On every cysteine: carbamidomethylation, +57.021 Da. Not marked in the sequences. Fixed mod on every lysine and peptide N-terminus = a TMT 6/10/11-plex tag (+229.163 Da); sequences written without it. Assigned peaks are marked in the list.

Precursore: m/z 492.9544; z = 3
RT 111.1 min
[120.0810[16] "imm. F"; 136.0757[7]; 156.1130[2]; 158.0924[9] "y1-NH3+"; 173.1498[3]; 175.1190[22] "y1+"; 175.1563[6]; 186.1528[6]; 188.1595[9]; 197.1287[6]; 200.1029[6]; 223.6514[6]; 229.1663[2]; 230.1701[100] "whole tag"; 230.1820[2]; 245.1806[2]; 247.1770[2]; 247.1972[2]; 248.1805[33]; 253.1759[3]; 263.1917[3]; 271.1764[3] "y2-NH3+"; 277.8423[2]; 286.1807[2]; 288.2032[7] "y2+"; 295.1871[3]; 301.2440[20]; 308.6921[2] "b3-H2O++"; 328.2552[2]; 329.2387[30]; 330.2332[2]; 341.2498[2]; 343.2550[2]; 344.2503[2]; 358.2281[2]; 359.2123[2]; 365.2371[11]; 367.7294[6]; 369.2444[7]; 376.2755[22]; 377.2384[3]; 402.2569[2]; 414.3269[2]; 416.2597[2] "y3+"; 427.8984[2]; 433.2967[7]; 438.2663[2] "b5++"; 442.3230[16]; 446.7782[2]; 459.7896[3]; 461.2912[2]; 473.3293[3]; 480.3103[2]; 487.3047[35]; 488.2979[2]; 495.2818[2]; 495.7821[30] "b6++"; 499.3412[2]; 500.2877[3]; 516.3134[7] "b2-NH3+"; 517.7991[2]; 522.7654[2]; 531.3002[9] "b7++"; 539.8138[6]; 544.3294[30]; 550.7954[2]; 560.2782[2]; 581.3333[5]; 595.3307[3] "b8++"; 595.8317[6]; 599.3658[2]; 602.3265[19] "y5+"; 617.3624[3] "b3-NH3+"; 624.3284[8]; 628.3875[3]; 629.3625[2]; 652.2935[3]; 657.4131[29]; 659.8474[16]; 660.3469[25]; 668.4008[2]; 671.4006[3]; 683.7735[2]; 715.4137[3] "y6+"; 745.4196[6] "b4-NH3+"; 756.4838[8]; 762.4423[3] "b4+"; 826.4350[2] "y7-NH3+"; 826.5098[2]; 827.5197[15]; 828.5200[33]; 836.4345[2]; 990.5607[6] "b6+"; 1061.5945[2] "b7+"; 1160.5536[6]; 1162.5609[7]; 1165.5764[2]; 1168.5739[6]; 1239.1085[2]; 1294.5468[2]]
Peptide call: RFTQLDAQLR (0.99)
Modifications: only the fixed ones | Chemical formula: C62[13C]4H110N19[15N]O18 | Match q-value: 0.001 | Order taken from the database: R1-Q4

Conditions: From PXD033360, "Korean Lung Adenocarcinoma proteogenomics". The sample originates from Homo sapiens. Protease used: trypsin. Acquisition: HCD on Q Exactive.